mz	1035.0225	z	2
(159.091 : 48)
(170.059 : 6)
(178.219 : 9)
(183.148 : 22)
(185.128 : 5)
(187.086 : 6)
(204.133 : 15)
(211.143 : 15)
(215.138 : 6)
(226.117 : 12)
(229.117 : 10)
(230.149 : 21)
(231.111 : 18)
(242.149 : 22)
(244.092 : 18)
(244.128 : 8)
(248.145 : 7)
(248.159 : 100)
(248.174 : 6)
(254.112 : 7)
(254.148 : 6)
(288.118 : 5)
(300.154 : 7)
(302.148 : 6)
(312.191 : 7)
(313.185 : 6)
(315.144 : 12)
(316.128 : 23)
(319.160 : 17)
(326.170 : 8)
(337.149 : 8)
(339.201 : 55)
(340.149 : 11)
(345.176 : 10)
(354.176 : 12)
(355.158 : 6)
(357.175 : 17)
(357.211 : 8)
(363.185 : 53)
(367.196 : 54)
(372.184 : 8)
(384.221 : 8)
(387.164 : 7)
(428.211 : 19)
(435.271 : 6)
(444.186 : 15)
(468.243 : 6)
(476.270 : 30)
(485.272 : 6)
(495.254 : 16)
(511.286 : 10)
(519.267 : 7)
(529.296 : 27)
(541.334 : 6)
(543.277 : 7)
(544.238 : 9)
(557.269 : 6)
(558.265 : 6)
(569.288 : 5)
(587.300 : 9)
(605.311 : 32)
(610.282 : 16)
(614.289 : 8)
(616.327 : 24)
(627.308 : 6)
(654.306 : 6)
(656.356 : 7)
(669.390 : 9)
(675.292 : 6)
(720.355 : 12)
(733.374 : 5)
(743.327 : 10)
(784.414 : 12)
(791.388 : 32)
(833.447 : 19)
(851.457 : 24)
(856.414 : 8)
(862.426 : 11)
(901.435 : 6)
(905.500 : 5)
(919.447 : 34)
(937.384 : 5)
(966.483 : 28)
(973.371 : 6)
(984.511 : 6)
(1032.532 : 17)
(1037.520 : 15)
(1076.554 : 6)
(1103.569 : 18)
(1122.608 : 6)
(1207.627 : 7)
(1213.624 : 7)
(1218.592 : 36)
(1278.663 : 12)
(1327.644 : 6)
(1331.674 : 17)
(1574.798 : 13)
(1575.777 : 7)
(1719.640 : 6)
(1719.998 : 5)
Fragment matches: {"y2": 248.159, "y3": 363.185, "y4": 476.270, "y5": 605.311, "y6": 791.388, "y7": 862.426, "y8": 919.447, "y9": 1032.532, "y10": 1103.569, "y11": 1218.592, "y12": 1331.674, "y14": 1574.798, "b3": 254.112, "b4": 367.196, "b5": 495.254, "b6": 610.282, "b8": 851.457, "b9": 966.483, "b10": 1037.520, "b10++": 519.267, "b12": 1207.627, "b13": 1278.663, "y2-H2O": 230.149, "y3-H2O": 345.176, "y5-H2O": 587.300, "y8-H2O": 901.435, "y10-H2O++": 543.277, "b8-H2O": 833.447, "b15-H2O": 1575.777, "a3": 226.117, "a4": 339.201, "internal-AL": 185.128, "internal-ID": 229.117, "internal-LQ": 242.149, "internal-QD": 244.092, "internal-DK": 244.128, "internal-IDA": 300.154, "internal-ALQ": 313.185, "internal-GAW": 315.144, "internal-WE": 316.128, "internal-LQD": 357.175, "internal-DKI": 357.211, "internal-QDK": 372.184, "internal-AALQ": 384.221, "internal-AWE": 387.164, "internal-ALQD": 428.211, "internal-GAWE": 444.186, "internal-LQDK": 485.272, "internal-WEID": 544.238, "imm W": 159.091}
Candidate sequences:
1. [Gln->pyro-Glu]-QAALQDKIDALGAWEIDTK [0.99]
Mods: cyclisation to pyroglutamate on the N-terminus
Formula: C92H145N23O31
Mass error: -8.3 ppm
Bond coverage: 15 of 18
Organism: Flavobacterium johnsoniae
Observed mass: 2068.030 Da
Order not shown by the fragments: Q1-A3, T18-K19

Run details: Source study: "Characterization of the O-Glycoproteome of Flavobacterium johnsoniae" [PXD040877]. organism=Flavobacterium johnsoniae UW101. Enzyme used for proteolysis: trypsin. The instrument used was Orbitrap Fusion Lumos.